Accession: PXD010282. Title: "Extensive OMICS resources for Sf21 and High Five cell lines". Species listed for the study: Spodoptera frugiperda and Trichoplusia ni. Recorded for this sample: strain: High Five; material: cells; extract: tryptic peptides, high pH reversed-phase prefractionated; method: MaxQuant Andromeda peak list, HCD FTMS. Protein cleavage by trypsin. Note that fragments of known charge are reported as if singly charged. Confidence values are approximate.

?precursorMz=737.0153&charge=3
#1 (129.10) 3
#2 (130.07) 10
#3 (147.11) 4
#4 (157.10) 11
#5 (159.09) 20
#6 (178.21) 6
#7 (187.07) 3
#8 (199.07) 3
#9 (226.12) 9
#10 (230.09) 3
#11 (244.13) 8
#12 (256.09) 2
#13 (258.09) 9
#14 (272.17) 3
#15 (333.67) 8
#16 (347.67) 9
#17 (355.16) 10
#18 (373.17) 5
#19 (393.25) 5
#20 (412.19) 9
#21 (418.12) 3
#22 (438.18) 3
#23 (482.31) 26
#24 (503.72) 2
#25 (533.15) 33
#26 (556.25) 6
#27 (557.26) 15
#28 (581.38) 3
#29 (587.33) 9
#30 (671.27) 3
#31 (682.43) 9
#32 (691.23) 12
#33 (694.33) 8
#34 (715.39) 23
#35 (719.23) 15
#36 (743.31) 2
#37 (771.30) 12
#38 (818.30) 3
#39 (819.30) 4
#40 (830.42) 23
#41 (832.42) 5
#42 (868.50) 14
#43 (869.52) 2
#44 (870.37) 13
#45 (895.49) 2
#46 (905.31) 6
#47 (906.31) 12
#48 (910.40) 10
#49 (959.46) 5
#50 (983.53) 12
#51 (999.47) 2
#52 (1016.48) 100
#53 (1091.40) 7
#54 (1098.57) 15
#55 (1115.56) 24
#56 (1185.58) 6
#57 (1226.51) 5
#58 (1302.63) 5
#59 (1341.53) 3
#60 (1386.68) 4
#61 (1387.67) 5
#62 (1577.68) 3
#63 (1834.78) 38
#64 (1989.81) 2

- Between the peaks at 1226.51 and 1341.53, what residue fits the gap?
  Gap of 115.02 observed, consistent with residue mass 115.03 for aspartate (D).

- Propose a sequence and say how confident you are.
  - RDEVGHESNSN[Deamidated]DWTVPLPR (99%)

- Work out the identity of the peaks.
  482.31: y4, 159.09: imm. W, 557.26: b5, 1098.57: y9, 868.50: y7, 983.53: y8, 910.40: b8, 682.43: y6, 412.19: b7(2+), 347.67: b6(2+), 694.33: b6, 1185.58: y10, 556.25: b10(2+), 1226.51: b11, 1386.68: y12, 581.38: y5, 1341.53: b12, 272.17: y2, 671.27: b12(2+), 503.72: b9-18(2+)

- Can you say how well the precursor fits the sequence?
  The m/z calculates to 737.0138, so the error is +2.0 ppm.

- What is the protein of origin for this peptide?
  RNA helicase (LOC113492699, A0A7E5VCU1, Trichoplusia ni), residues 203 to 221.

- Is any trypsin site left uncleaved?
  1 missed, following R1.